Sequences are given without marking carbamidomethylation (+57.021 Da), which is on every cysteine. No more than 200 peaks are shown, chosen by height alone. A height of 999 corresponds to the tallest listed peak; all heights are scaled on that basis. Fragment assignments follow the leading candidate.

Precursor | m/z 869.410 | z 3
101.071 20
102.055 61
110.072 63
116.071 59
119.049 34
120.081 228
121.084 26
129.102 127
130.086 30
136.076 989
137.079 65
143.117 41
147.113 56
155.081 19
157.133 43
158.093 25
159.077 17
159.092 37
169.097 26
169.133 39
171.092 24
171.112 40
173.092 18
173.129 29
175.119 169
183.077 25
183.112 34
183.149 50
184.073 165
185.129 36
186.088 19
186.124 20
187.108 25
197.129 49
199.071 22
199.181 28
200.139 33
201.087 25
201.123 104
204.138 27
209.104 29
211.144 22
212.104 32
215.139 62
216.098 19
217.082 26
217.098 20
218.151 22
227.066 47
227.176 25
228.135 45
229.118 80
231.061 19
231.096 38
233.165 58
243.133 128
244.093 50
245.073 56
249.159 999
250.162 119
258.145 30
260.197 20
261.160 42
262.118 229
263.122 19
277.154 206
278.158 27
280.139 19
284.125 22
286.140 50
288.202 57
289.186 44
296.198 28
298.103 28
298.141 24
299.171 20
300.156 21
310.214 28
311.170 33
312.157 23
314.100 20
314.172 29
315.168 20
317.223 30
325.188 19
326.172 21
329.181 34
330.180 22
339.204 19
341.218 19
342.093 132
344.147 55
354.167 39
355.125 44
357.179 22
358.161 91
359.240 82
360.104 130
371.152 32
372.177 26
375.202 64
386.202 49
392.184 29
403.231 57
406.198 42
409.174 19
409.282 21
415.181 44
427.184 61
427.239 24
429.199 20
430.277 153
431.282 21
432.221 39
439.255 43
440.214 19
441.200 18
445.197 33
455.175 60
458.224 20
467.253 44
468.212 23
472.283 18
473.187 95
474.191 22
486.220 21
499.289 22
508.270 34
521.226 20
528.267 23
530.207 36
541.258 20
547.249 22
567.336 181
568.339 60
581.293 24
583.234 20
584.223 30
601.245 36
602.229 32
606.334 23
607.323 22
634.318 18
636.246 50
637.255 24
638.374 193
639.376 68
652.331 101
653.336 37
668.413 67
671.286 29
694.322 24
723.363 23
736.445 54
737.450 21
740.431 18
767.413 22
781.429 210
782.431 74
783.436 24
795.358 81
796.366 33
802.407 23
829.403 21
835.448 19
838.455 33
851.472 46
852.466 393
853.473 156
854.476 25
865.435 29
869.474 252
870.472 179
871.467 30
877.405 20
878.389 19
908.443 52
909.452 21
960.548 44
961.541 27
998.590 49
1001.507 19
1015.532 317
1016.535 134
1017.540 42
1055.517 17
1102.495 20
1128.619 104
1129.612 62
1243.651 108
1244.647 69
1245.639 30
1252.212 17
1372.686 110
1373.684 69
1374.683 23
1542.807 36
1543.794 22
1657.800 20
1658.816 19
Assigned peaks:
175.119,y1
288.202,y2
359.240,y3
430.277,y4
567.336,y5
638.374,y6
781.429,y7
852.466,y8
1015.532,y9
508.270,y9^2
1128.619,y10
1243.651,y11
1372.686,y12
1542.807,y14
1657.800,y15
829.403,y15^2
277.154,b2
406.198,b3
521.226,b4
636.246,b5
158.093,y1-NH3
835.448,y8-NH3
249.159,a2
143.117,internal-GL-CO
157.133,internal-AI-CO
171.112,internal-GL
173.092,internal-EA-CO
183.077,internal-EA-H2O
185.129,internal-AI
201.087,internal-EA
201.123,internal-DL-CO
209.104,internal-AH
215.139,internal-IE-CO
229.118,internal-DL
231.061,internal-DD
243.133,internal-IE
244.093,internal-ADG
280.139,internal-AHA
286.140,internal-DGL
300.156,internal-GLE
314.172,internal-LEA
342.093,internal-EDD-H2O
344.147,internal-DDL
357.179,internal-ADGL
358.161,internal-IED
360.104,internal-EDD
392.184,internal-DLY
415.181,internal-DGLE
429.199,internal-DLEA
473.187,internal-IEDD
102.055,immonium E
110.072,immonium H
136.076,immonium Y
137.079,immonium Y M+1
250.162,a2 M+1
278.158,b2 M+1
431.282,y4 M+1
474.191,internal-IEDD M+1
568.339,y5 M+1
637.255,b5 M+1
639.376,y6 M+1
782.431,y7 M+1
783.436,y7 M+2
853.473,y8 M+1
854.476,y8 M+2
1016.535,y9 M+1
1017.540,y9 M+2
1244.647,y11 M+1
1373.684,y12 M+1
1374.683,y12 M+2
1658.816,y15 M+1
Best hit: YIEDDLEADGLEDLYAE(me)AHAAIR
Chance of being right: 90%
Close rivals: none
Cleavages seen: 18 of 22
Precursor neutral mass: 2605.208 Da

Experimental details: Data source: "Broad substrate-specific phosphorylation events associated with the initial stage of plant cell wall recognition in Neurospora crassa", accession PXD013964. The sample was taken from Neurospora crassa. Sample conditions: strain: FGSC 2489; genotype: wild type; medium: Vogel's salts, pre-grown on 2% sucrose; treatment: glucomannodextrins; dose: 2 mM; time: 2 minute. Protease for the digest: trypsin. These spectra were measured on Q Exactive.